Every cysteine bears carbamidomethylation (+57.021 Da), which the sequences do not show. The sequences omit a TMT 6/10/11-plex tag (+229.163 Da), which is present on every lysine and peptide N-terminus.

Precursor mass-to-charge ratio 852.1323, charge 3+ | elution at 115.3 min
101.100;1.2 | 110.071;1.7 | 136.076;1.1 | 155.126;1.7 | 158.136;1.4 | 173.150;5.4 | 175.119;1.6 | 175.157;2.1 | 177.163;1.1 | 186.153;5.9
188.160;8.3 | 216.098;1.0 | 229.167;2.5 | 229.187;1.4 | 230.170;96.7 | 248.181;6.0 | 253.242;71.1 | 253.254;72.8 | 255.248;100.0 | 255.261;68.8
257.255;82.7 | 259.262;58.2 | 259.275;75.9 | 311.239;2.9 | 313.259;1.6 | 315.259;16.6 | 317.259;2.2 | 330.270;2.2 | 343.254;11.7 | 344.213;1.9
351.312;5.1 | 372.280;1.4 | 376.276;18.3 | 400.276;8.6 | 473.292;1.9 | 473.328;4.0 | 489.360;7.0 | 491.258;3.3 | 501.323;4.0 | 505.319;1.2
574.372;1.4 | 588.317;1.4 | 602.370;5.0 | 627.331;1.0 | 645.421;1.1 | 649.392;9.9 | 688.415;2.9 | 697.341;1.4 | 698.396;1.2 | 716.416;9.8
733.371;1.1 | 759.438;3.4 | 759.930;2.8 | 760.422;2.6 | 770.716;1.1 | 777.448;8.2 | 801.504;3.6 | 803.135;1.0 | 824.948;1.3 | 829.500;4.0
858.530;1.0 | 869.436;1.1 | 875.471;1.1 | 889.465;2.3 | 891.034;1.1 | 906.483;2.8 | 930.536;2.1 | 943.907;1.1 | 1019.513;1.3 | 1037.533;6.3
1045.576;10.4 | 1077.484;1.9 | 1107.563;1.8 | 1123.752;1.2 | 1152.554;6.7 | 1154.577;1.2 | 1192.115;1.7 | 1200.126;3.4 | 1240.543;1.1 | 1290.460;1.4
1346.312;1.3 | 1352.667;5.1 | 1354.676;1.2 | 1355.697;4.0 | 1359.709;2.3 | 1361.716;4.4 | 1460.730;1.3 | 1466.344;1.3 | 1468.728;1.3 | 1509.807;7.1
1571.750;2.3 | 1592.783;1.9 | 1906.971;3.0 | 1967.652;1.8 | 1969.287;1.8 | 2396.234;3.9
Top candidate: IGTTNLTDKDMEQCLK
Confidence: firm
PTMs: only the fixed ones
Formula: C100[13C]12H191N24[15N]3O35S2
Precursor mass error: -0.0 ppm
Cleavages seen: 15 of 15
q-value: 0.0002
Species: Mytilus galloprovincialis
Observed mass: 2553.375 Da
Order taken from the database: none
Fragment assignments:
* 230.170 = whole tag
* 315.259 = a1
* 343.254 = b1
* 372.280 = a2
* 376.276 = y1
* 400.276 = b2
* 473.328 = a3
* 489.360 = y2
* 501.323 = b3
* 574.372 = a4
* 602.370 = b4
* 649.392 = y3
* 688.415 = a5
* 698.396 = b5-H2O
* 716.416 = b5
* 759.438 = b10²⁺
* 760.422 = y4-NH3
* 777.448 = y4
* 801.504 = a6
* 824.948 = b11²⁺
* 829.500 = b6
* 889.465 = b12²⁺
* 906.483 = y5
* 930.536 = b7
* 1019.513 = y6-H2O
* 1037.533 = y6
* 1045.576 = b8
* 1152.554 = y7
* 1509.807 = y8

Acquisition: The biological source of the sample is Mytilus galloprovincialis. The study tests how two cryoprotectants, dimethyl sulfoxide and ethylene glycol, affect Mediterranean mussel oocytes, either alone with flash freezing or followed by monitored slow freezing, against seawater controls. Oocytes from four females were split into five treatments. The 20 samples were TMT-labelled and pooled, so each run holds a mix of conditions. Sample details: material: oocytes; multiplexed conditions: seawater control, DMSO 1.5 M, ethylene glycol 1.5 M, each cryoprotectant with flash freezing or monitored slow freezing; fraction: 5. Digestion of the proteins employed trypsin. Instrument: LTQ Orbitrap Elite.